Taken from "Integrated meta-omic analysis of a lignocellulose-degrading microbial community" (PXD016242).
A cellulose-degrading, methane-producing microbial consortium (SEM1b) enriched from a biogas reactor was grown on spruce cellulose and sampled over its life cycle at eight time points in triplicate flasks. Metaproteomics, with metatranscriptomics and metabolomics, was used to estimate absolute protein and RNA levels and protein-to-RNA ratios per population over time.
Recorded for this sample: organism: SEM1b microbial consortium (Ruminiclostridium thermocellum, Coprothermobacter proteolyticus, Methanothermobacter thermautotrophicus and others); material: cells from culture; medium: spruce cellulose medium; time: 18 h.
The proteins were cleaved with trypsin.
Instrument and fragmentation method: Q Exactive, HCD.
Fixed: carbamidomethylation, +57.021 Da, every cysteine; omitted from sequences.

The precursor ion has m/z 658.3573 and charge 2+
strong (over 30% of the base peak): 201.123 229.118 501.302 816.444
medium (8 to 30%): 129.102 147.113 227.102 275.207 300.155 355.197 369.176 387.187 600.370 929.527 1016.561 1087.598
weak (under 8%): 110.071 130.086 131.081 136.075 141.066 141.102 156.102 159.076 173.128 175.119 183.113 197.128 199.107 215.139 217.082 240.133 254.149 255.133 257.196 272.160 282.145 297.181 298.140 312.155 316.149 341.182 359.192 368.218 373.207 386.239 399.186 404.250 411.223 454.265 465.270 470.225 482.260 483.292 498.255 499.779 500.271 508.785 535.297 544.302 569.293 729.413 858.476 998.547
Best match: DLASLSEVPEKK, confident
Theoretical neutral mass: 1314.7031 Da
Intensity explained: 90%
Bonds covered: 10 of 11
Protein match: Isocitrate dehydrogenase [NADP] (Cthe_0285, A3DC45)
Taxon: Acetivibrio thermocellus
Measured neutral mass: 1314.700 Da
Residues the ladder does not order: D1-L2
Identified fragments: 201.123 a2, 229.118 b2, 501.302 y4, 816.444 y7, 355.197 internal PEK, 300.155 b3, 1016.561 y9, 129.102 y1-18, 369.176 b4-18, 275.207 y2, 1087.598 y10, 929.527 y8, 600.370 y5, 227.102 internal PE, 387.187 b4, 147.113 y1, 729.413 y6, 544.302 y10^2+, 159.076 internal AS, 316.149 internal SEV, 482.260 b5-18, 130.086 y1-17, 454.265 internal VPEK, 465.270 y8^2+, 217.082 internal SE, 508.785 y9^2+, 199.107 internal PE-28, 483.292 y4-18, 257.196 y2-18, 298.140 internal SEV-18, 569.293 b6-18, 500.271 b5, 282.145 b3-18, 272.160 a3, 197.128 internal VP, 359.192 a4, 535.297 y10-18^2+, 499.779 y9-18^2+, 141.066 internal AS-18, 998.547 y9-18, 404.250 y3, 386.239 y3-18, 131.081 internal AS-28